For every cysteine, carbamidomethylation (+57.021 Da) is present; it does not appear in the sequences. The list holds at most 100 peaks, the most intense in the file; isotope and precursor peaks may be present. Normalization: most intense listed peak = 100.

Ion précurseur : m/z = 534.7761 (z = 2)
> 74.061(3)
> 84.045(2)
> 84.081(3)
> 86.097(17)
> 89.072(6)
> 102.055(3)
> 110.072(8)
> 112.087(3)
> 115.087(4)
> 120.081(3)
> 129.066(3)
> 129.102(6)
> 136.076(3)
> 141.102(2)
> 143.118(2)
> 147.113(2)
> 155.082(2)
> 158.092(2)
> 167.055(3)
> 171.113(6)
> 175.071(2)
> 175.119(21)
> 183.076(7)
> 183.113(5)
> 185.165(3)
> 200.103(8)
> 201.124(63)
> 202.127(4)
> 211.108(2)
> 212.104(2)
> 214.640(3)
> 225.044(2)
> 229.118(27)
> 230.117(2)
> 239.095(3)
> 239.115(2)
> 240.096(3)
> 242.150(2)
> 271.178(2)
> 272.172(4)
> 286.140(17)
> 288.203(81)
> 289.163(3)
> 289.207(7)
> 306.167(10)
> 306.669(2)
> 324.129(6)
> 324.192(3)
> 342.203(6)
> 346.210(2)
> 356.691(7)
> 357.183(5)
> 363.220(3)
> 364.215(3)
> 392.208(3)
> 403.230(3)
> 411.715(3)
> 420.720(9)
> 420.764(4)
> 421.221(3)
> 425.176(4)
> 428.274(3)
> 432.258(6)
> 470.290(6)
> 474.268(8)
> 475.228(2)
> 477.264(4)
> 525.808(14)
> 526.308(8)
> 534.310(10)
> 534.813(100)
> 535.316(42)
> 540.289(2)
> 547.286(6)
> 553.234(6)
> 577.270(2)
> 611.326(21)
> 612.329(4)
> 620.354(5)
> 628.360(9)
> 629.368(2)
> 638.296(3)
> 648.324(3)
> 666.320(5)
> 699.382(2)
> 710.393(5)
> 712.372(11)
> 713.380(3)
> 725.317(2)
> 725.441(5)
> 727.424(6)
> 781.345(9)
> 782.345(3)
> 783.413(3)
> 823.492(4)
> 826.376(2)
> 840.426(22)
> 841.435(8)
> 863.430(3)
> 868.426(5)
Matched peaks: 74.06 -> immonium T | 86.10 -> immonium L/I | 110.07 -> immonium H | 112.09 -> immonium R-NH3 | 129.07 -> internal-GA | 143.12 -> internal-LG-CO | 158.09 -> y1-NH3 | 171.11 -> internal-LG | 175.12 -> y1 | 201.12 -> a2 | 202.13 -> a2 isotope | 211.11 -> b2-H2O | 229.12 -> b2 | 239.12 -> internal-TH | 242.15 -> internal-LGA | 271.18 -> y2-NH3 | 286.14 -> b3 | 288.20 -> y2 | 289.21 -> y2 isotope | 306.17 -> y5++ | 306.67 -> y5++ isotope | 324.13 -> internal-HAD | 356.69 -> y6++ | 392.21 -> y7++ | 403.23 -> y3 | 411.72 -> y8-H2O++ | 420.72 -> y8++ | 421.22 -> y8++ isotope | 425.18 -> internal-THAD | 474.27 -> y4 | 477.26 -> y9++ | 577.27 -> b6-H2O | 611.33 -> y5 | 612.33 -> y5 isotope | 666.32 -> b7 | 712.37 -> y6 | 713.38 -> y6 isotope | 781.35 -> b8 | 782.35 -> b8 isotope | 783.41 -> y7 | 840.43 -> y8 | 841.44 -> y8 isotope
Proposed sequence: DLGATHADIR, 99%
Modified residues: none | Chemical formula: C44H73N15O16 | Error: +1.6 ppm | Bonds covered: 9 of 9 | Source protein: Uncharacterized protein (FRAAL6597, Q0RBG6) | Location: 82-91 | Organism: Frankia alni | Measured neutral mass: 1067.538 Da

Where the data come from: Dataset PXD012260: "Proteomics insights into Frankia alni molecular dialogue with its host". Origin (species): Frankia alni ACN14a. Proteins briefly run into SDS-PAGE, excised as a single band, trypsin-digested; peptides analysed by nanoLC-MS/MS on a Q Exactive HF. Sample conditions: strain: ACN14a. Enzymatic digestion was performed using trypsin.